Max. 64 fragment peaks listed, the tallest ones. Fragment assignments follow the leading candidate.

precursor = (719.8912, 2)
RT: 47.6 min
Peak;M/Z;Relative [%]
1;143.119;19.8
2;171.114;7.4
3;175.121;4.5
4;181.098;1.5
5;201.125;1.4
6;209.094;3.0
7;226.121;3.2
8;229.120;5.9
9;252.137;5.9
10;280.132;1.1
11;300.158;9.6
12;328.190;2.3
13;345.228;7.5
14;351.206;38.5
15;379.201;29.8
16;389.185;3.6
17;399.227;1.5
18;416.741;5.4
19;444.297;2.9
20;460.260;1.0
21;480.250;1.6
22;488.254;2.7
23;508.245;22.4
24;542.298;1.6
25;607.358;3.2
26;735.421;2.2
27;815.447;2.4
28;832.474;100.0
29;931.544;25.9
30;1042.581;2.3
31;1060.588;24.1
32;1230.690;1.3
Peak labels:
175.121,y1 +R
345.228,y3 +GI
444.297,y4 +V
607.358,y5 +Y
735.421,y6 +Q
832.474,y7 +P
416.741,y7²⁺
931.544,y8 +V
1060.588,y9 +E
1230.690,y11 +AV
209.094,b2 +[Gln->pyro-Glu]-QP
280.132,b3 +A
379.201,b4 +V
508.245,b5 +E
815.447,y7-NH3
1042.581,y9-H2O
181.098,a2
252.137,a3
351.206,a4
480.250,a5
143.119,int(AV-CO)
171.114,int(AV)
201.125,int(VE-CO)
226.121,int(PQ)
229.120,int(VE)
300.158,int(AVE)
328.190,int(VEV)
389.185,int(PQY)
399.227,int(AVEV)
488.254,int(VPQY)
Candidates:
1. [Gln->pyro-Glu]-QPAVEVPQYVGIR - 0.99
Mods: cyclisation to pyroglutamate on the N-terminus; Formula: C66H103N17O19; Error: +4.3 ppm; Matched intensity: 99%; Backbone bonds with an ion: 10 of 12; Protein: Tubulin monoglycylase TTLL3 (TTLL3, Q9Y4R7); Taxon: Homo sapiens

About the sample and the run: The material is from Homo sapiens. The digestion used trypsin. How were the ions fragmented? By HCD.